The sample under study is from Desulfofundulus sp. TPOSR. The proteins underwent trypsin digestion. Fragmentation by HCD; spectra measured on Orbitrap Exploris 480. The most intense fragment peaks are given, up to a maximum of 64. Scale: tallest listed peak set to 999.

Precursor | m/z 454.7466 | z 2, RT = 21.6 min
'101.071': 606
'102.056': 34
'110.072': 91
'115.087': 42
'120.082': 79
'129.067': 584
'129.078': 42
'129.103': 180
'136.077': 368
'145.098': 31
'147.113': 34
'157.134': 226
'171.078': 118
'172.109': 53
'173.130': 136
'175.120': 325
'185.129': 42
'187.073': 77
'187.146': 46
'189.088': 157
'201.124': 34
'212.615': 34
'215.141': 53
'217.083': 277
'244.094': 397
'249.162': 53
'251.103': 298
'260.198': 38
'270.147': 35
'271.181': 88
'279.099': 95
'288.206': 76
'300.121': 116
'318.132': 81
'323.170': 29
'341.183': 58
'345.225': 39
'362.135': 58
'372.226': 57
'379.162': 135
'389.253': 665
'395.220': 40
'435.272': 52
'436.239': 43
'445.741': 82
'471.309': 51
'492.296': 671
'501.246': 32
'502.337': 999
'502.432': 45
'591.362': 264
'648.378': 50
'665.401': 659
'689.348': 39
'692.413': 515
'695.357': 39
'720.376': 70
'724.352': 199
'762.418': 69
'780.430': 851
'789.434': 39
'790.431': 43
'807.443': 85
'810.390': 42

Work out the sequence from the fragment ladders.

The precursor appears at m/z 454.7466 with charge 2+; its neutral mass is 907.479 Da.

We read the y series from the C-terminus, starting from water plus a proton (19.018):
y1 175.120: +156.102 = R
y2 288.206: +113.086 = L/I
y3 389.253: +101.047 = T
y4 502.337: +113.084 = L/I
y5 665.401: +163.064 = Y
y6 780.430: +115.029 = D
Difference between MH+ and the last y ion: 128.06 = a gap (could be Q, or A + G, in either order)

Stepping through the b ions from the N-terminus, beginning from a proton (1.007):
b(n) 129.067: +128.060 = a gap (could be Q, or A + G, in either order)
b(n) 244.094: +115.027 = D

So far the sequence reads <gap 128.060>DYLTLR, with masses in place of the unread parts. Read L as L or I.

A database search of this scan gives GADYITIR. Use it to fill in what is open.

GA accounts for the 128.060 gap (calc. 128.059).
Its calculated mass is 907.476 Da, and the precursor gives 907.479.

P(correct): 0.99
Marked peaks: a2+ = 101.071, b2+ = 129.067, imm(Y) = 136.077, y1+ = 175.120, int AD = 187.073, int IT-CO = 187.146, int IT = 215.141, b3+ = 244.094, int DY-CO = 251.103, y2-NH3+ = 271.181, int DY = 279.099, y2+ = 288.206, y3-NH3+ = 372.226, y3+ = 389.253, precursor-H2O++ = 445.741, y4+ = 502.337, y5-NH3+ = 648.378, y5+ = 665.401, y6-H2O+ = 762.418, y6+ = 780.430